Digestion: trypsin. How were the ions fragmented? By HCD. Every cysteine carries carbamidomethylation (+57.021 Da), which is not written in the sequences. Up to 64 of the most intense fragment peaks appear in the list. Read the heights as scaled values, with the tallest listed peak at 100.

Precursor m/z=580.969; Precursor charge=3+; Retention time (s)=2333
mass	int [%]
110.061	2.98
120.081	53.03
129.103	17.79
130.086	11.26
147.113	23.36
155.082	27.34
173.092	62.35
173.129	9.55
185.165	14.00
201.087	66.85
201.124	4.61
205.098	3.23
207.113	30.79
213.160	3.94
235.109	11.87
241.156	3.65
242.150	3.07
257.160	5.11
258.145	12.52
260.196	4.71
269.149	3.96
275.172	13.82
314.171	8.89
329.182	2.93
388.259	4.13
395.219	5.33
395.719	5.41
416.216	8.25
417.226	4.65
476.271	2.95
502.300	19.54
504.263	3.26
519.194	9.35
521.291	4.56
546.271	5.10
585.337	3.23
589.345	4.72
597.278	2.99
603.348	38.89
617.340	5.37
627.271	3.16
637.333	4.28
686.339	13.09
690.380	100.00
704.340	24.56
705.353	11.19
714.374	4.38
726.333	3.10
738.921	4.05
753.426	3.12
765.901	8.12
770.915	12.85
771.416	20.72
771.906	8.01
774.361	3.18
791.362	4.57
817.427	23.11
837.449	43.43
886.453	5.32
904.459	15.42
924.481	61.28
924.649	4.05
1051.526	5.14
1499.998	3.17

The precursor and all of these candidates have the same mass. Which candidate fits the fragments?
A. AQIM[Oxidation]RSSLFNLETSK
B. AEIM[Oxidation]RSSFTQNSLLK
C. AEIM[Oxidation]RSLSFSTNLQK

C: AEIM[Oxidation]RSLSFSTNLQK.

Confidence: 99%
Matched peaks: {"imm(F)": 120.081, "y1-H2O": 129.103, "y1-NH3": 130.086, "y1": 147.113, "a2": 173.092, "internal SL-CO": 173.129, "b2": 201.087, "internal SL": 201.124, "internal SF-CO": 207.113, "internal SF": 235.109, "internal LQ": 242.150, "y2-H2O": 257.160, "y2-NH3": 258.145, "y2": 275.172, "b3": 314.171, "internal TNL": 329.182, "y3": 388.259, "internal STNL": 416.216, "internal IM[Oxidation]R": 417.226, "y4": 502.300, "internal IM[Oxidation]RS": 504.263, "internal EIM[Oxidation]R": 546.271, "y5-H2O": 585.337, "y5": 603.348, "y6": 690.380, "b6": 704.340, "y12++": 714.374, "b7-CH4SO": 753.426, "y13++": 770.915, "y13++ 13C": 771.416, "b7": 817.427, "y7": 837.449, "b8-H2O": 886.453, "b8": 904.459, "y8": 924.481, "b9": 1051.526}